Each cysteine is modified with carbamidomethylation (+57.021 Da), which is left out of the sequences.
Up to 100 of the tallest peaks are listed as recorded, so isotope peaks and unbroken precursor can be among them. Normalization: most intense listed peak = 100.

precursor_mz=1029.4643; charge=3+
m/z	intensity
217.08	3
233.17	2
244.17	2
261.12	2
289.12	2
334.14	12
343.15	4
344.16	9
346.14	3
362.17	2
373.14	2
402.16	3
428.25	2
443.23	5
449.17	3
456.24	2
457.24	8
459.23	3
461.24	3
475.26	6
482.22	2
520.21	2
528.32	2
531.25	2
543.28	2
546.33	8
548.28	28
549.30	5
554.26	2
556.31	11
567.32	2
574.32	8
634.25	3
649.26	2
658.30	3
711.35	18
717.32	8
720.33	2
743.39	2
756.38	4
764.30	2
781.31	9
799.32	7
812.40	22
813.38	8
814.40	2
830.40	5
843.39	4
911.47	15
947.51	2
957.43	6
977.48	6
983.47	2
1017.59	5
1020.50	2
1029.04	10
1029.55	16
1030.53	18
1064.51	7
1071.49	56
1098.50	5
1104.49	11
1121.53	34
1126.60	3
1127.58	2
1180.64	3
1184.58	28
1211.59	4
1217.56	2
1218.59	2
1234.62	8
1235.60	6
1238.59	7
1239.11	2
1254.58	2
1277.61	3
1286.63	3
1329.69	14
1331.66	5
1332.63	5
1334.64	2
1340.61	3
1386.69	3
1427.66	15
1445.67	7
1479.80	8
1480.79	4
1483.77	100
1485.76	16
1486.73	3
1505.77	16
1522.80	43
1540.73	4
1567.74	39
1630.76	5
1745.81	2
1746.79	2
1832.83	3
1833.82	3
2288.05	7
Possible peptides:
1. SEGQFSYPTSGISN[Deamidated]GQNFICVTYPFER (prob. 95%)
Formula: C137H196N34O46S
Monoisotopic mass: 3085.3764 Da
Protein's organism: Danio rerio
Ions assigned:
- y8, 1071.49
- y4, 548.28
- y9, 1184.58
- y6, 812.40
- y5, 711.35
- y11-18, 1427.66
- y7, 911.47
- b7-18, 781.31
- int(YPT-18), 344.16
- b7, 799.32
- y11, 1445.67
- y20, 2288.05
- y10, 1331.66
- y13, 1630.76
- int(VTYP), 461.24
- b4, 402.16
- b2, 217.08
- y15 13C, 1833.82
- y15, 1832.83
- y21-17^2, 1217.56
- y7^2, 456.24
- y4-17, 531.25
- int(PTSGIS), 543.28
- b12, 1254.58
- int(YPT), 362.17
- y14, 1745.81

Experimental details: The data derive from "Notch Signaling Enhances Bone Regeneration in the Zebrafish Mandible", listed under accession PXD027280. Sample organism: Danio rerio. Sample details: material: regenerating mandible tissue. The proteins had been digested by trypsin. Note that the instrument was Q Exactive HF. Peaks come from MaxQuant's processed lists, in which most multiply charged fragments are given as 1+.